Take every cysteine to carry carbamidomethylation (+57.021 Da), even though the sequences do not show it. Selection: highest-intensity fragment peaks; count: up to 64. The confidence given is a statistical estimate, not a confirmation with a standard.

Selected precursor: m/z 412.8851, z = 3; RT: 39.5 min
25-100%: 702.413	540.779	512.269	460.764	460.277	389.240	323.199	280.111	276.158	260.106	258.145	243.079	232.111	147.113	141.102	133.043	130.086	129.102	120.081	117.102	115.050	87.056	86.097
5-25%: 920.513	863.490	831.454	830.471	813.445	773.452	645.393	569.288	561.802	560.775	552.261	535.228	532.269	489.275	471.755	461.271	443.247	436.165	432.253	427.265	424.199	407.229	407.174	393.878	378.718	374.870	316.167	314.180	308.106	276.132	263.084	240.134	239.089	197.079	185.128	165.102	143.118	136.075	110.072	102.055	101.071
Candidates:
1. VCFQK[+114.0429]ALEK - 99%
PTMs: a diglycine remnant of ubiquitin on K5
Molecular formula: C54H89N15O16S
Monoisotopic mass: 1235.6332 Da
Species: Mus musculus
Ions assigned:
- y1 +K, 147.113
- y2 +E, 276.158
- y3 +L, 389.240
- y4 +A, 460.277
- y5 +K[+114.0429], 702.413
- y6 +Q, 830.471
- y7^2 +F, 489.275
- y8^2 +C, 569.288
- b2 +VC, 260.106
- b3 +F, 407.174
- b4 +Q, 535.228
- y1-18, 129.102
- y1-17, 130.086
- y2-18, 258.145
- y4-17, 443.247
- y6-17, 813.445
- y6-17^2, 407.229
- y8-17^2, 560.775
- a2, 232.111
- int AL, 185.128
- int FQ, 276.132
- int CF-28, 280.111
- int CF, 308.106
- int K[+114.0429]A, 314.180
- int K[+114.0429]AL, 427.265
- int CFQ, 436.165
- imm. L/I, 86.097
- imm. Q, 101.071
- imm. E, 102.055
- imm. F, 120.081
- imm. C(cam), 133.043

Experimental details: Sample origin: Mus musculus. Experimental condition: material: macrophages; treatment: lipopolysaccharide; extract: K-ε-GG ubiquitin remnant peptide enrichment. The protease here was trypsin. Fragmentation: HCD; instrument: Q Exactive.